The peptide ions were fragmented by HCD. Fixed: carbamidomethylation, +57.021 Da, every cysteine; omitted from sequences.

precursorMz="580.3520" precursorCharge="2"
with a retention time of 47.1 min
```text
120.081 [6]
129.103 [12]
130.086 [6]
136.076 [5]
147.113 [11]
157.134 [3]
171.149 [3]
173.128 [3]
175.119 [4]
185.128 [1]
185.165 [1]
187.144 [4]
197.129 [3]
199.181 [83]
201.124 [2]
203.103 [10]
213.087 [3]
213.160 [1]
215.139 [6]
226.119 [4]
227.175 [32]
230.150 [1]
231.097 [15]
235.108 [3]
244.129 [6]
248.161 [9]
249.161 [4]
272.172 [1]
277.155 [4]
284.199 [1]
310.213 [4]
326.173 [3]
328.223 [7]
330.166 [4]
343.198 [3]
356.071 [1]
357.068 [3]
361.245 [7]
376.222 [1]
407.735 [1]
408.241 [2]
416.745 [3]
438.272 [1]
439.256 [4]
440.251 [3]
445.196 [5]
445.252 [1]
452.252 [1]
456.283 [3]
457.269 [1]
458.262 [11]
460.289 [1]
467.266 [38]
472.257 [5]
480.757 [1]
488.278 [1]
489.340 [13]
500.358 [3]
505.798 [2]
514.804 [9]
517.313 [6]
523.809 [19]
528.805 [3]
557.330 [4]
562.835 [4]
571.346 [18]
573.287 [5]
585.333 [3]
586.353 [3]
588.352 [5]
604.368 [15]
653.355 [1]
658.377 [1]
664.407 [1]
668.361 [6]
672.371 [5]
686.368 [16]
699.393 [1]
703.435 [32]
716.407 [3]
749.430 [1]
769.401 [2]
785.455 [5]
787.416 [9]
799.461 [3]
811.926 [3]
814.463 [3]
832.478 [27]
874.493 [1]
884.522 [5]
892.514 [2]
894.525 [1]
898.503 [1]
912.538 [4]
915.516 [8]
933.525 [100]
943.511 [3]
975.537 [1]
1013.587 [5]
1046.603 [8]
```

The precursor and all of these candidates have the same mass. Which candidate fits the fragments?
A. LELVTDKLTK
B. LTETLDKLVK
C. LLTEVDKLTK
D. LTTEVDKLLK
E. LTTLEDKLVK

C
A count of matched b and y ions gives 10 for A, 5 for B, 18 for C, 6 for D and 5 for E.

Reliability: confident
Peak labels: 933.53 is y8+, 199.18 is a2+, 467.27 is y8++, 227.18 is b2+, 703.44 is y6+, 832.48 is y7+, 523.81 is y9++, 571.35 is parent-H2O++, 604.37 is y5+, 231.10 is int(TE), 489.34 is y4+, 129.10 is y1-H2O+, 147.11 is y1+, 458.26 is y8-H2O++, 203.10 is int(TE-CO), 248.16 is y2+, 514.80 is y9-H2O++, 915.52 is y8-H2O+, 1046.60 is y9+, 328.22 is b3+, 361.25 is y3+, 215.14 is int(LT), 130.09 is y1-NH3+, 244.13 is int(DK), 445.20 is int(TEVD), 1013.59 is b9+, 439.26 is b4-H2O+, 330.17 is int(TEV), 310.21 is b3-H2O+, 912.54 is b8+, 187.14 is int(LT-CO), 197.13 is int(LT-H2O), 416.75 is y7++, 456.28 is int(VDKL), 814.46 is y7-H2O+, 799.46 is b7+, 343.20 is int(VDK), 213.09 is int(TE-H2O), 586.35 is y5-H2O+, 457.27 is b4+, 894.53 is b8-H2O+, 407.74 is y7-H2O++, 230.15 is y2-H2O+, 653.36 is b6-H2O+